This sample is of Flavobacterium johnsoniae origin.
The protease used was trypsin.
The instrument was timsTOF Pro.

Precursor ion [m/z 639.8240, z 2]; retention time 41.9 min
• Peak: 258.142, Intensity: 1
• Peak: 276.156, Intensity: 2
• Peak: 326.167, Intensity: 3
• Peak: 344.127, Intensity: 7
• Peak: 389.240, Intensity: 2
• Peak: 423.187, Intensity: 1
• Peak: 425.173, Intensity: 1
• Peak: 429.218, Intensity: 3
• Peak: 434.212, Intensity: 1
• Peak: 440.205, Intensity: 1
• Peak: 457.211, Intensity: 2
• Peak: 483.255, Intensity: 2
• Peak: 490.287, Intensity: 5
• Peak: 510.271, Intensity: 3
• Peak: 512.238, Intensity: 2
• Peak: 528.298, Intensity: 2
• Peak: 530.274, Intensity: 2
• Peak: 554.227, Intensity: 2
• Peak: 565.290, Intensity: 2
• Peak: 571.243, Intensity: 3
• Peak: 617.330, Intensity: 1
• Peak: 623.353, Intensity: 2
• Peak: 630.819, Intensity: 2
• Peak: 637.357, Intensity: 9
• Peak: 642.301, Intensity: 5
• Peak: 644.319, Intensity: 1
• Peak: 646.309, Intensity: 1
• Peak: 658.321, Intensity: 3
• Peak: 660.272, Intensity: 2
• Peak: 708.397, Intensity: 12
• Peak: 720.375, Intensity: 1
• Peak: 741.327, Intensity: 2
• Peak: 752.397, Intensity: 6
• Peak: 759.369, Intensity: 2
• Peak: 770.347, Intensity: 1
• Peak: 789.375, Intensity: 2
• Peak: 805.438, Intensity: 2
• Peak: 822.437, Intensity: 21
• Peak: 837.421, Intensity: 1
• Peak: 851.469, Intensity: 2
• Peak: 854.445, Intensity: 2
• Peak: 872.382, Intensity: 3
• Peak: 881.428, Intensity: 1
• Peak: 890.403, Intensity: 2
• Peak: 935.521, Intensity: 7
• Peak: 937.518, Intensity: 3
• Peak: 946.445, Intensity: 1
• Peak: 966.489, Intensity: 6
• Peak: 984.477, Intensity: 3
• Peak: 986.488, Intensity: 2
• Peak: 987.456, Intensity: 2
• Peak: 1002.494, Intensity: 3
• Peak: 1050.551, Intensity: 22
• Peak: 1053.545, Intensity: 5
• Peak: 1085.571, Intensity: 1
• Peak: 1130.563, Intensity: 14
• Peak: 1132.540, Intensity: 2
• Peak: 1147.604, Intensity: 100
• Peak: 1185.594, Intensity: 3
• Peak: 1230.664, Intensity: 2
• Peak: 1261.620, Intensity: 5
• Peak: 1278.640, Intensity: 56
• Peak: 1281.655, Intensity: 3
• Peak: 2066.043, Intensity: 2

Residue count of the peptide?
Residue count: 11.

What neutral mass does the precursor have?
The neutral mass is 1277.633 Da, from (m/z − 1.00728) × 2.

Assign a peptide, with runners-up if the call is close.
* MPDLNAFTIEK, probability 99%

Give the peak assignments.
258.14 [y2-H2O], 276.16 [y2], 344.13 [b3], 389.24 [y3], 429.22 [a4], 457.21 [b4], 490.29 [y4], 554.23 [b5-NH3], 565.29 [y10-H2O^2], 630.82 [p-H2O^2], 637.36 [y5], 642.30 [b6], 658.32 [internal PDLNAF], 708.40 [y6], 789.38 [b7], 822.44 [y7], 890.40 [b8], 935.52 [y8], 1050.55 [y9], 1130.56 [y10-NH3], 1132.54 [b10], 1147.60 [y10], 1278.64 [p]